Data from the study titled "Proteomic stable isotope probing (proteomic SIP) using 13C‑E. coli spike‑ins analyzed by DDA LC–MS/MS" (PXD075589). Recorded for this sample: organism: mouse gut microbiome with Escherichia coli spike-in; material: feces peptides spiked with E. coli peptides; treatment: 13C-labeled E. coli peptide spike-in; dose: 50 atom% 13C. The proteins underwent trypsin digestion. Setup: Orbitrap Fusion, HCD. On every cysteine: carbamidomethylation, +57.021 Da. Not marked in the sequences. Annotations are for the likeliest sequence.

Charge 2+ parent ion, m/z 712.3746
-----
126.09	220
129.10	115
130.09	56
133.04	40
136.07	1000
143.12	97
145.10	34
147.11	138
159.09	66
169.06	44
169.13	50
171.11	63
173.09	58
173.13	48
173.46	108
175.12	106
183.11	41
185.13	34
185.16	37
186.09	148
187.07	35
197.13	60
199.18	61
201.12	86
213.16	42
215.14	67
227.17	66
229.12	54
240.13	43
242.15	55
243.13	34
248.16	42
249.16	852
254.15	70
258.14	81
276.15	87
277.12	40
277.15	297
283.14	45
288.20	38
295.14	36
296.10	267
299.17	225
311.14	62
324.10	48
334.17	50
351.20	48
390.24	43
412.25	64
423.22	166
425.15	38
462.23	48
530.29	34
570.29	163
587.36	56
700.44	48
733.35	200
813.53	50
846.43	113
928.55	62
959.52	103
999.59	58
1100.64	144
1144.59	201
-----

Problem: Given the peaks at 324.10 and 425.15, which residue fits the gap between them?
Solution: The peaks are 101.05 apart, matching threonine (T) with residue mass 101.05.

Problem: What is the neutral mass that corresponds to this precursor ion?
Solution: Applying (m/z − 1.00728) × 2 yields 1422.735 Da.

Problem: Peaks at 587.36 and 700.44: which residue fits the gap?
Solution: The spacing of 113.08 matches leucine or isoleucine (L/I), whose residue mass is 113.08.

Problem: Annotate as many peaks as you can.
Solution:
133.04  a1+
136.07  imm Y
159.09  imm W
175.12  y1+
288.20  y2+
296.10  a2+
324.10  b2+
425.15  b3+
587.36  y4+
700.44  y5+
813.53  y6+
928.55  y7+
999.59  y8+
1100.64  y9+

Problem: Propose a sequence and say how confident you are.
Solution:
1) CYTADILWILR, probability 0.99

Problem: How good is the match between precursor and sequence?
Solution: Calculated m/z: 712.3738; error: +1.2 ppm.

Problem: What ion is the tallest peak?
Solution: m/z 136.07, ion imm Y, the immonium ion of tyrosine.

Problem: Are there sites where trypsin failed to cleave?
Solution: No missed cleavages.

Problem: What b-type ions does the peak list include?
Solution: b2 and b3.